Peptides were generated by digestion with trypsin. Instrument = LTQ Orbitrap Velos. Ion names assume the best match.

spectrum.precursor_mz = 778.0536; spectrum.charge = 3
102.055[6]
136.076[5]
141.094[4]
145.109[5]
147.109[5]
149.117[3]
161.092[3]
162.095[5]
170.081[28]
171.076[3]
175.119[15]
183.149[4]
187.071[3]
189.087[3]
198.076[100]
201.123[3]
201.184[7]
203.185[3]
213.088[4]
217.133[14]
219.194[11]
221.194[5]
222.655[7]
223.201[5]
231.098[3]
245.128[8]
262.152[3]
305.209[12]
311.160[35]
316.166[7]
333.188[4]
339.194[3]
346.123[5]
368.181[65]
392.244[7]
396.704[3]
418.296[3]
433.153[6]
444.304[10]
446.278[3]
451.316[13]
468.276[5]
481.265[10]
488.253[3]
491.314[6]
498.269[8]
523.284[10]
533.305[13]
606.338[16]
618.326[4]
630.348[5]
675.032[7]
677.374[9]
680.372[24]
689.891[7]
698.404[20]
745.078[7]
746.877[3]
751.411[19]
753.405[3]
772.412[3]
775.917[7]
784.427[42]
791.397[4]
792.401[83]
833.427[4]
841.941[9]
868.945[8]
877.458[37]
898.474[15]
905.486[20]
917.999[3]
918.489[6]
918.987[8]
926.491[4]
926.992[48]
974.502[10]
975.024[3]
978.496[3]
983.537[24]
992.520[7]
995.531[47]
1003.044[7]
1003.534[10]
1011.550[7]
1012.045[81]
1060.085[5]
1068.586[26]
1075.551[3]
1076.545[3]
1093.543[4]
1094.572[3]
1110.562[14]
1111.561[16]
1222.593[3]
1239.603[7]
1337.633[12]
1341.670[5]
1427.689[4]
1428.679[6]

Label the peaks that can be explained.
175.119 = y1 +R, 262.152 = y2 +S, 333.188 = y3 +A, 446.278 = y4 +L, 533.305 = y5 +S, 680.372 = y6 +F, 751.411 = y7 +A, 898.474 = y8 +F, 995.531 = y9 +P, 498.269 = y9^2+, 1110.562 = y10 +D, 1239.603 = y11 +E, 1427.689 = y13 +ST, 392.244 = b1 +[iTRAQ8plex]-S, 491.314 = b2 +V, 606.338 = b3 +D, 677.374 = b4 +A, 792.401 = b5 +D, 905.486 = b6 +I, 992.520 = b7 +S, 1222.593 = b9 +TE, 1337.633 = b10 +D, 245.128 = y2-NH3, 316.166 = y3-NH3, 978.496 = y9-NH3, 1093.543 = y10-NH3, 974.502 = b7-H2O, 1075.551 = b8-H2O, 346.123 = internal-TED, 433.153 = internal-STED, 102.055 = imm(E), 1076.545 = b8-H2O isotope, 1111.561 = y10 isotope

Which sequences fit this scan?
  [iTRAQ8plex]-SVDADISTEDPFAFSLASR 0.99

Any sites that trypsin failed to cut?
No site was missed.